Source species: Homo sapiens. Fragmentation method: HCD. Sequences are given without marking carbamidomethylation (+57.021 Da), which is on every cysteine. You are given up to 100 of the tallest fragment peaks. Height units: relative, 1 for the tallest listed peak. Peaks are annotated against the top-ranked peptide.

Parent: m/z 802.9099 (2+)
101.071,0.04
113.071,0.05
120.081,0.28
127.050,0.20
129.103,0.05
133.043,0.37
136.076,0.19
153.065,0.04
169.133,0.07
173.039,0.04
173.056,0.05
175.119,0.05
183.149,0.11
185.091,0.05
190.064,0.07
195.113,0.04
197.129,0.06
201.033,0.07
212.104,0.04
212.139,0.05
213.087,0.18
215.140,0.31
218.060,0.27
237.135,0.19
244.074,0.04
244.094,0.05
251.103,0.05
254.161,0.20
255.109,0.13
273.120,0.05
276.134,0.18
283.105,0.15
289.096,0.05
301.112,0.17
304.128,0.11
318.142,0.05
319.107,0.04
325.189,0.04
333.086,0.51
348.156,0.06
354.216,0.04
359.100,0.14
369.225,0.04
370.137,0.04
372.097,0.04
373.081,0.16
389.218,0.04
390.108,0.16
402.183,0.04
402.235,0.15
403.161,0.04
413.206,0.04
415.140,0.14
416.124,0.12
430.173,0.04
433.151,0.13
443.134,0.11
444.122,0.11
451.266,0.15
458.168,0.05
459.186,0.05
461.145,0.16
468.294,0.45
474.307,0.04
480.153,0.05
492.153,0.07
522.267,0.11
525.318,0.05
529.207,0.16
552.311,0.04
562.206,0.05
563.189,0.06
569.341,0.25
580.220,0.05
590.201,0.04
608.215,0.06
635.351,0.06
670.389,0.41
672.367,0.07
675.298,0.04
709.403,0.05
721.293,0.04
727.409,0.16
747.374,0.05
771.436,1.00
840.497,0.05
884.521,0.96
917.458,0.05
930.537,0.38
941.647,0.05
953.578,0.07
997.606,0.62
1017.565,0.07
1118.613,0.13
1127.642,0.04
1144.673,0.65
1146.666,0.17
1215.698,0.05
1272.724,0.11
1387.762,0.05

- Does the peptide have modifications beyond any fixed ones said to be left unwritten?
  No reportable modification.

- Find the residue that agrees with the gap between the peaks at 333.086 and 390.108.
  The gap amounts to 57.022; the matching residue is glycine (G) at residue mass 57.021.

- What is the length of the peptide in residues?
  It has 15 residues.

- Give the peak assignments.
  120.081,F immonium
133.043,a(1)
173.056,int. GD
190.064,a(2)
197.129,y(2)-H2O
215.140,y(2)
218.060,b(2)
244.094,int. DGA
254.161,int. PR
276.134,int. GAF
333.086,b(3)
354.216,y(3)-NH3
372.097,b(4)-H2O
389.218,int. GAFL
390.108,b(4)
433.151,a(5)
443.134,b(5)-H2O
451.266,y(4)-NH3
461.145,b(5)
468.294,y(4)
552.311,y(5)-NH3
569.341,y(5)
580.220,a(6)
590.201,b(6)-H2O
608.215,b(6)
670.389,y(6)
721.293,b(7)
771.436,y(7)
884.521,y(8)
997.606,y(9)
1127.642,y(10)-NH3
1144.673,y(10)
1272.724,y(12)
1387.762,y(13)

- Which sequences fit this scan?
  CGDGAFLLTTTPRPV
Certainty: 0.99

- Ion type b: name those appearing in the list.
  b2, b3, b4, b5, b6 and b7.